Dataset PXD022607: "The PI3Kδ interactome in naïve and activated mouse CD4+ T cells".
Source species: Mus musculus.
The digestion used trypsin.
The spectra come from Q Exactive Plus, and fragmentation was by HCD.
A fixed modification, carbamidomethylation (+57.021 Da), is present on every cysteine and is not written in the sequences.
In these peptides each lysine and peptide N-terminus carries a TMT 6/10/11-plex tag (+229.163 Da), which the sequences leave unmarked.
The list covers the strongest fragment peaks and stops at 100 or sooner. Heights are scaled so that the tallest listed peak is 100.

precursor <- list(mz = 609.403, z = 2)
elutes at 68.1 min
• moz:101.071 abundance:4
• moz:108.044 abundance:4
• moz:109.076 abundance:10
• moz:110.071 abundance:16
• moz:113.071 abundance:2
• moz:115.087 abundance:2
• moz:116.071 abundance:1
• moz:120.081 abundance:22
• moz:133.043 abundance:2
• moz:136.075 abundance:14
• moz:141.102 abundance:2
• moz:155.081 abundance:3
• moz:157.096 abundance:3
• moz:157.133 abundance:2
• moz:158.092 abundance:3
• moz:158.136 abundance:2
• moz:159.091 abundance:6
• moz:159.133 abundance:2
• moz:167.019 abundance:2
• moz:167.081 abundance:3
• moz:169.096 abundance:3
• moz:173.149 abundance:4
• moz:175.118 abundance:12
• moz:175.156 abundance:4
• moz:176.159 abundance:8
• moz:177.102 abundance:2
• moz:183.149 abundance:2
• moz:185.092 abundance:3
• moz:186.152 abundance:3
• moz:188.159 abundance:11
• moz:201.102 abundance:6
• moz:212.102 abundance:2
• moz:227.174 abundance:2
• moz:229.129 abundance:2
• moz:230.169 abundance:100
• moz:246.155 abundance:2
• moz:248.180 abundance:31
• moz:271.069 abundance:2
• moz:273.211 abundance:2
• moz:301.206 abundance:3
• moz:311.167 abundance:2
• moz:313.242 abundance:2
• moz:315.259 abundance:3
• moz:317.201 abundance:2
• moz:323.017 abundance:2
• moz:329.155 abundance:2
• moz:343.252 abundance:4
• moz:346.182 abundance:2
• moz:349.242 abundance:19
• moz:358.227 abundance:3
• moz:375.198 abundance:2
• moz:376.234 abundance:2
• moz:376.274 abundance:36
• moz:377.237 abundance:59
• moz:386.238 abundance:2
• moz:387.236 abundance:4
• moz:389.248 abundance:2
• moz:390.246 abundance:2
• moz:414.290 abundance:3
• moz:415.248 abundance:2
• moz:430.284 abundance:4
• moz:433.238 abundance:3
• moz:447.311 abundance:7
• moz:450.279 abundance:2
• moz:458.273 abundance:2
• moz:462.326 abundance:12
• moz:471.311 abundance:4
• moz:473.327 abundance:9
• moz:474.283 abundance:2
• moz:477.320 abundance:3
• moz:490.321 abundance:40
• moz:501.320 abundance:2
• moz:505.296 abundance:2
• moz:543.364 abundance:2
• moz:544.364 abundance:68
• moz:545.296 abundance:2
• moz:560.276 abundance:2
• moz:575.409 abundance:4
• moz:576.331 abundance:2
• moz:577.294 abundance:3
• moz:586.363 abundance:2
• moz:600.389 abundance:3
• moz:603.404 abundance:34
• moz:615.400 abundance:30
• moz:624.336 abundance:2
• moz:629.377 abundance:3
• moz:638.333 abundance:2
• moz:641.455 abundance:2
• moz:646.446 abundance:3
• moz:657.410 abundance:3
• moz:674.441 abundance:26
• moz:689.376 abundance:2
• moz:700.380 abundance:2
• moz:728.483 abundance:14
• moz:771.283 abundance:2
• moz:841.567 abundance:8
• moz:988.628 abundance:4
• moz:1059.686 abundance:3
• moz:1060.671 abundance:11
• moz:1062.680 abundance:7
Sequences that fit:
- FILAPAK (near certain, 99%)
Modifications: only the fixed ones; Molecular formula: C54[13C]8H102N10[15N]2O12; Matched intensity: 62%; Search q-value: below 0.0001; Protein: Prolyl 4-hydroxylase subunit alpha-1 (P4ha1, Q60715); Location: 321-327; Precursor neutral mass: 1216.791 Da
Assignments:
m/z 120.081: imm(F)
m/z 141.102: int(AP-CO)
m/z 169.096: int(AP)
m/z 227.174: int(IL)
m/z 230.169: cleaved tag
m/z 349.242: a1
m/z 376.274: y1
m/z 377.237: b1
m/z 430.284: y2-NH3
m/z 447.311: y2
m/z 462.326: a2
m/z 490.321: b2
m/z 544.364: y3
m/z 575.409: a3
m/z 603.404: b3
m/z 615.400: y4
m/z 646.446: a4
m/z 674.441: b4
m/z 728.483: y5
m/z 841.567: y6